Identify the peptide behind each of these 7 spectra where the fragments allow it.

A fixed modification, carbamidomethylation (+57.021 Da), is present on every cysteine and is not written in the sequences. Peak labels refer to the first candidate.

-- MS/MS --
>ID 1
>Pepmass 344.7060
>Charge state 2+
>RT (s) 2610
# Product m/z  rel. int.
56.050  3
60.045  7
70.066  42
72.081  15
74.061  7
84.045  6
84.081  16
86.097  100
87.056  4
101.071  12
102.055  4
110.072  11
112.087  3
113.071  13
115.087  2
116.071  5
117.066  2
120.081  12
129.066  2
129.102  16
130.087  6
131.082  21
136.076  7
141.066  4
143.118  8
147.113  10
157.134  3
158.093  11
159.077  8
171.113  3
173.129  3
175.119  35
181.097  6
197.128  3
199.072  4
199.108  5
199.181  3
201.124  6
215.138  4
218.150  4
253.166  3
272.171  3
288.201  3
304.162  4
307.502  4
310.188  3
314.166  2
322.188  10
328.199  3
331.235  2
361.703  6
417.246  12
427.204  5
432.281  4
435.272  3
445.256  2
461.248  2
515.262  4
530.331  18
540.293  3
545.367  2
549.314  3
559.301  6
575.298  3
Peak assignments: 147.113: y1 | 218.150: y2 | 417.246: y4 | 530.331: y5 | 159.077: b2 | 129.102: y1-H2O | 130.087: y1-NH3 | 201.124: y2-NH3 | 141.066: b2-H2O | 60.045: a1 | 131.082: a2 | 84.045: imm Q-NH3 | 84.081: imm K-NH3 | 86.097: imm L/I | 101.071: imm Q
Candidate peptides:
1) SAIQAAK	0.55

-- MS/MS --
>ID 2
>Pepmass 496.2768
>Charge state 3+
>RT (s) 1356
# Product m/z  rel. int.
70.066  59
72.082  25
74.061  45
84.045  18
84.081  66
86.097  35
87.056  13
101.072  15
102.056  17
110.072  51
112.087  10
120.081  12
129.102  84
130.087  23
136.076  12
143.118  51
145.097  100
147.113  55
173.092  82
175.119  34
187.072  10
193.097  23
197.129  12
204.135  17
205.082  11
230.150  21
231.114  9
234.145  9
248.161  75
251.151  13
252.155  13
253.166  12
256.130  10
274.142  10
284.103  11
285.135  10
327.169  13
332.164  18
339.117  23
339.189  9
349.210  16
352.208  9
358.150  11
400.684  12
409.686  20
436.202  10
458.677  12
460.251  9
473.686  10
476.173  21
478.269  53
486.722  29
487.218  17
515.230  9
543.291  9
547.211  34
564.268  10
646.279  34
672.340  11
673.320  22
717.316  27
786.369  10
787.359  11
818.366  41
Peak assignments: no ion series assigned
Candidate peptides: none found

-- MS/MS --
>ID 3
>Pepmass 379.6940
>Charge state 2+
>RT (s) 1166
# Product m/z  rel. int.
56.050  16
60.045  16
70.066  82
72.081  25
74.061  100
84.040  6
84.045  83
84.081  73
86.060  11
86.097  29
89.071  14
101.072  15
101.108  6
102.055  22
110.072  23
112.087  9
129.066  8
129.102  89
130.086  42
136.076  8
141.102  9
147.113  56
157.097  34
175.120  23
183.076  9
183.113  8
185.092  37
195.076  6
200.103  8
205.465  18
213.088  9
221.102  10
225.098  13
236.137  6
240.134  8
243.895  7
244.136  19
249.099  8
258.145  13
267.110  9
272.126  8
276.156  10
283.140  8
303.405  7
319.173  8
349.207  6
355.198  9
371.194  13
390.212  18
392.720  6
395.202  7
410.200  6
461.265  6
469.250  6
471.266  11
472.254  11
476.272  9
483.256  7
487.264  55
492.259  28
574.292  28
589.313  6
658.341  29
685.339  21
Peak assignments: 175.120: y1 | 319.173: y3 | 390.212: y4 | 487.264: y5 | 244.136: y5(2+) | 574.292: y6 | 185.092: b2 | 272.126: b3 | 469.250: y5-H2O | 60.045: a1 | 157.097: a2 | 70.066: imm P | 112.087: imm R-NH3
Candidate peptides:
1) SPSPASGR	0.70

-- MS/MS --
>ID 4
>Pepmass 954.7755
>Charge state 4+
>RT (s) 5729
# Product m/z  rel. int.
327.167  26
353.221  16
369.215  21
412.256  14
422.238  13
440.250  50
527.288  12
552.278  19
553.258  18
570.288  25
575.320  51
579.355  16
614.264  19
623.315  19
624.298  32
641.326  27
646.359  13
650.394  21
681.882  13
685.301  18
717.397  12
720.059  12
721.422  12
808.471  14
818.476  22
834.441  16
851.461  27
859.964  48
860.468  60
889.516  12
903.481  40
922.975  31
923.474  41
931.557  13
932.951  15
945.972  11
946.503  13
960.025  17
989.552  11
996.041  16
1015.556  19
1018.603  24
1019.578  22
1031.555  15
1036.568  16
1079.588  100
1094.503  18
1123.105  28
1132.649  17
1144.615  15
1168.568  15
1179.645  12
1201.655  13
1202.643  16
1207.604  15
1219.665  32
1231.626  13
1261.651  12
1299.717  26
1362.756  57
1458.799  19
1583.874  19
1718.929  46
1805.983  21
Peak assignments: 575.320: y5 | 646.359: y6 | 717.397: y7 | 1015.556: y10 | 1362.756: y13 | 681.882: y13(2+) | 1718.929: y17 | 859.964: y17(2+) | 903.481: y18(2+) | 960.025: y19(2+) | 1079.588: y22(2+) | 720.059: y22(3+) | 1123.105: y23(2+) | 1179.645: y24(2+) | 570.288: b6 | 641.326: b7 | 851.461: b9 | 1132.649: b12 | 1219.665: b13 | 1458.799: b16 | 552.278: b6-H2O | 553.258: b6-NH3 | 623.315: b7-H2O | 624.298: b7-NH3 | 834.441: b9-NH3 | 1201.655: b13-H2O | 1202.643: b13-NH3 | 327.167: internal SPAA | 353.221: internal PAAL | 369.215: internal PTGL | 412.256: internal LANL | 440.250: internal PTGLA | 579.355: internal PLPALS | 860.468: y17(2+) iso1
Candidate peptides:
1) NSPTGLAPLPALSPAALSPAALSPASTPHLANLAAPSFPK	0.90
Calculated mass: 3815.0622 Da; Error: +2.8 ppm; Order not fixed by the main ion series: N1-L6, P8-L9, P10-L12, P14-A16, P19-A21, P24-T27, P28-L30, A31-L33, P36-K40

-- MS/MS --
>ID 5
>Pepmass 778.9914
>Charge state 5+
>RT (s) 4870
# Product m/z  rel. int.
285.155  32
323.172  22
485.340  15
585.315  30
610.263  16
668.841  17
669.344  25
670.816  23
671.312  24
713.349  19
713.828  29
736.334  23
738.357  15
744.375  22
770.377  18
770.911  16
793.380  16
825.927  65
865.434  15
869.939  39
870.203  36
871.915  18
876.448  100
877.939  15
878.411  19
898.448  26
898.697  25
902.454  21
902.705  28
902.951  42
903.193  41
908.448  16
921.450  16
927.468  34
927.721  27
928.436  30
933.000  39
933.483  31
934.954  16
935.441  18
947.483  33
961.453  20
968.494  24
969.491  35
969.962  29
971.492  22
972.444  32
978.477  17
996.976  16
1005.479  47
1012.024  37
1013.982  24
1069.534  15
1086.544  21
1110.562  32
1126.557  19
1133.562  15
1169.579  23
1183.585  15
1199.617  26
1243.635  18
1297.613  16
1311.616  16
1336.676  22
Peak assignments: 485.340: y4 | 1086.544: y9 | 1199.617: y10 | 1336.676: y11 | 668.841: y11(2+) | 825.927: y15(2+) | 876.448: y16(2+) | 933.000: y17(2+) | 968.494: y18(2+) | 1012.024: y19(2+) | 1169.579: y22(2+) | 908.448: y25(3+) | 285.155: b3 | 878.411: b16(2+) | 934.954: b17(2+) | 978.477: b18(2+) | 1013.982: b19(2+) | 1069.534: y9-NH3 | 969.962: b18-NH3(2+) | 1005.479: b19-NH3(2+) | 669.344: y11(2+) iso1
Candidate peptides:
1) ANVMSSQLHSLTHFSDISALTGGTVHLDEDQNPIKK	0.90
Calculated mass: 3889.9269 Da; Error: -1.6 ppm; Order not fixed by the main ion series: A1-V3, M4-L11, T12-F14, S15-D16, G22-V25, D28-N32, P33-K36

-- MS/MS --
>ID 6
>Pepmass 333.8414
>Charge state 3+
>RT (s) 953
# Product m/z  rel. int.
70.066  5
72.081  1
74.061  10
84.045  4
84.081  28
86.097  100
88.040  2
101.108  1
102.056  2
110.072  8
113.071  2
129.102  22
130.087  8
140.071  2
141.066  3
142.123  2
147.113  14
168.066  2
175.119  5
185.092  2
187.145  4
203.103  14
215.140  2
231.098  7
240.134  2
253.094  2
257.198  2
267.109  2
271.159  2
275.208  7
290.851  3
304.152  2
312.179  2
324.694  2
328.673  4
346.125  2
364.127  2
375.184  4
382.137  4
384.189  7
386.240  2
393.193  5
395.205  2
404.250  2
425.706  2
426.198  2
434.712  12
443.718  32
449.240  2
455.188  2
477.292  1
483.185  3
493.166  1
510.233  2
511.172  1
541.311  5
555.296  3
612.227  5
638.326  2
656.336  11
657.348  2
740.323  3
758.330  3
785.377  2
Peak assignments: 147.113: y1 | 74.061: y1(2+) | 275.208: y2 | 404.250: y3 | 541.311: y4 | 271.159: y4(2+) | 656.336: y5 | 328.673: y5(2+) | 785.377: y6 | 393.193: y6(2+) | 443.718: y7(2+) | 215.140: b2 | 129.102: y1-H2O | 130.087: y1-NH3 | 257.198: y2-H2O | 386.240: y3-H2O | 638.326: y5-H2O | 384.189: y6-H2O(2+) | 434.712: y7-H2O(2+) | 187.145: a2 | 203.103: internal TE-CO | 231.098: internal TE | 253.094: internal DH | 267.109: internal HE | 346.125: internal TED | 364.127: internal EDH-H2O | 382.137: internal EDH | 395.205: internal HEK | 483.185: internal TEDH | 510.233: internal DHEK | 84.045: imm E-H2O | 84.081: imm K-NH3 | 86.097: imm L/I | 88.040: imm D | 101.108: imm K | 102.056: imm E | 110.072: imm H
Candidate peptides:
1) ITEDHEKK	0.99
Calculated mass: 998.5033 Da; Error: -0.9 ppm; Order not fixed by the main ion series: none

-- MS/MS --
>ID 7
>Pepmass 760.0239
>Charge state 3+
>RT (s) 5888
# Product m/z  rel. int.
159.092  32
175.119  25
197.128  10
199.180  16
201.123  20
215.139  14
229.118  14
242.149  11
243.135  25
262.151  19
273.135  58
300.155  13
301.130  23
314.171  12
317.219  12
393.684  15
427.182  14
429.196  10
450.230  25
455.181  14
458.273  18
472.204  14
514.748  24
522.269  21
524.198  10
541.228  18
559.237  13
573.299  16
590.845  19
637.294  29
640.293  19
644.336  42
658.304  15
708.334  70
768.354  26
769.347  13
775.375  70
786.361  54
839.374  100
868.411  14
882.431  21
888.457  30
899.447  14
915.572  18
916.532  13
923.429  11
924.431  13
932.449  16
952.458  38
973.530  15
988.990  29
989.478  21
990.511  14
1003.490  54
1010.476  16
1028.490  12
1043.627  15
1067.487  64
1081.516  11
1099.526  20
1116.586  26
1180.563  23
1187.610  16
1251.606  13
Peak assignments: 175.119: y1 | 262.151: y2 | 522.269: y4 | 637.294: y5 | 708.334: y6 | 455.181: b4 | 769.347: b7 | 882.431: b8 | 458.273: y4-CH4SO | 573.299: y5-CH4SO | 644.336: y6-CH4SO | 1010.476: y18-H2O(2+) | 524.198: b5-H2O | 427.182: a4
Candidate peptides:
1) (pyro)-QEDVSVQLEALDIM(ox)ADM(ox)LSR	0.90
Calculated mass: 2277.0505 Da; Error: -0.3 ppm; Order not fixed by the main ion series: Q1-V4, S5-Q7, E9-M14, M17-L18

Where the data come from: The material is from Homo sapiens. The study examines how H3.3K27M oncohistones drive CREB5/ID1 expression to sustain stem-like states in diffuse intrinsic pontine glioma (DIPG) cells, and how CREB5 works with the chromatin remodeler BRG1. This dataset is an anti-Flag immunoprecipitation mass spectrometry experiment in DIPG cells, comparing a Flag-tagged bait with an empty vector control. The sample: material: cells; extract: anti-Flag immunoprecipitation. Protease for the digest: trypsin. MS instrument: Q Exactive HF | fragmentation: HCD.